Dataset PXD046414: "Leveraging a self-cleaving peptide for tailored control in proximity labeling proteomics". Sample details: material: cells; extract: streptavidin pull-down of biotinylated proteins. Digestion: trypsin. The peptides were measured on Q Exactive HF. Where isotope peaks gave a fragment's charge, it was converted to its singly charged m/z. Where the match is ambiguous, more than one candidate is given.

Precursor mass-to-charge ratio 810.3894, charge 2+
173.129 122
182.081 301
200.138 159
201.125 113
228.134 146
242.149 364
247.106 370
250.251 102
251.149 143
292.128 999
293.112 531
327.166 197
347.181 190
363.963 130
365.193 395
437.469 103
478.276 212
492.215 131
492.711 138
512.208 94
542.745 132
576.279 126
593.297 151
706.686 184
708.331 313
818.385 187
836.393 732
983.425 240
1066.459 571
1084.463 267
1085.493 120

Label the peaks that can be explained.
182.081: y1+ +Y; 228.134: b2+ +NL; 365.193: b3+ +H; 478.276: b4+ +L; 708.331: b6+ +DD; 836.393: b7+ +Q; 983.425: b8+ +M(+15.99); 492.215: b8++; 1084.463: b9+ +T; 542.745: b9++; 292.128: y2-H2O+; 293.112: y2-NH3+; 347.181: b3-H2O+; 576.279: b5-NH3+; 818.385: b7-H2O+; 1066.459: b9-H2O+; 200.138: a2+; 242.149: internal LQ; 251.149: internal LH

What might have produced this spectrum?
NLHLDDQM(+15.99)TLLQY (confidence 99%)